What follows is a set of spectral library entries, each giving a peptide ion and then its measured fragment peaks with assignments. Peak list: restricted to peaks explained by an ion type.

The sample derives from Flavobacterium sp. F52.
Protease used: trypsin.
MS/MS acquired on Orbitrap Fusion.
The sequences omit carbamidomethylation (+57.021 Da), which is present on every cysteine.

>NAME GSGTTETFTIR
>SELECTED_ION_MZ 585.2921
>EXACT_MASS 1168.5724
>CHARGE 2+
|M/Z|Height %|ion|
|:-:|:-:|:-:|
|386.168|11.2|b5-H2O|
|389.248|14.9|y3|
|425.227|5.3|y7-H2O²⁺|
|475.747|5.7|y8-H2O²⁺|
|504.259|20.3|y9-H2O²⁺|
|536.317|27.3|y4|
|547.776|5.7|y10-H2O²⁺|
|576.285|41.5|p-H2O²⁺|
|616.255|4.4|b7-H2O|
|637.364|100.0|y5|
|748.394|15.5|y6-H2O|
|766.405|86.0|y6|
|849.444|9.8|y7-H2O|
|867.455|94.0|y7|
|968.499|15.2|y8|
|1008.489|6.4|y9-NH3|
|1025.520|20.9|y9|
//
How sure: confident, 99%

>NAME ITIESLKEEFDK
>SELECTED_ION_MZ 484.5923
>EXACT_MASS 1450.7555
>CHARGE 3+
|M/Z|Height %|ion|
|:-:|:-:|:-:|
|344.181|8.6|int TIE|
|409.208|17.3|y3|
|498.257|27.6|y8²⁺|
|520.241|10.5|y4-H2O|
|553.770|10.7|y9-H2O²⁺|
|554.268|16.5|y9-NH3²⁺|
|562.777|56.4|y9²⁺|
|619.317|54.2|y10²⁺|
|667.291|39.1|y5|
|669.839|83.0|y11²⁺|
|670.342|100.0|y11²⁺ isotope|
|777.377|9.4|y6-H2O|
|795.385|58.6|y6|
|908.479|16.2|y7|
|995.500|37.3|y8|
|1124.547|43.2|y9|
//
How sure: confident, 99%

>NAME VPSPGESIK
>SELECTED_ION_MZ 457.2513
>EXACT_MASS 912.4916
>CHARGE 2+
|M/Z|Height %|ion|
|:-:|:-:|:-:|
|315.678|8.3|y6²⁺|
|347.227|3.6|y3|
|350.185|1.5|y7-H2O²⁺|
|359.195|2.2|y7²⁺|
|371.156|5.5|int SPGE|
|398.712|1.5|y8-H2O²⁺|
|407.717|63.3|y8²⁺|
|448.247|1.2|p-H2O²⁺|
|468.208|1.9|int PSPGE|
|484.240|2.5|int PGESI|
|533.291|9.9|y5|
|612.332|5.8|y6-H2O|
|630.342|100.0|y6|
|654.307|2.2|b7|
|699.362|6.8|y7-H2O|
|717.374|67.7|y7|
|796.416|1.9|y8-H2O|
|814.426|35.8|y8|
//
How sure: confident, 99%

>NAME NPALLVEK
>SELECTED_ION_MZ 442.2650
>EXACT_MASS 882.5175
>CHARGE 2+
|M/Z|Height %|ion|
|:-:|:-:|:-:|
|258.146|14.4|y2-H2O|
|276.156|17.2|y2|
|282.183|11.7|int PAL|
|283.140|3.6|b3|
|298.212|16.5|int ALL|
|326.243|6.5|int LLV|
|375.223|59.0|y3|
|379.195|3.9|b4-NH3|
|385.244|39.1|y7²⁺|
|395.266|15.8|int PALL|
|396.223|4.1|b4|
|397.281|4.0|int ALLV|
|470.296|3.8|y4-H2O|
|488.307|67.4|y4|
|492.286|4.7|b5-NH3|
|494.332|7.4|int PALLV|
|509.309|4.6|b5|
|601.389|69.8|y5|
|623.372|4.3|int PALLVE|
|672.427|100.0|y6|
|769.480|12.0|y7|
//
How sure: confident, 99%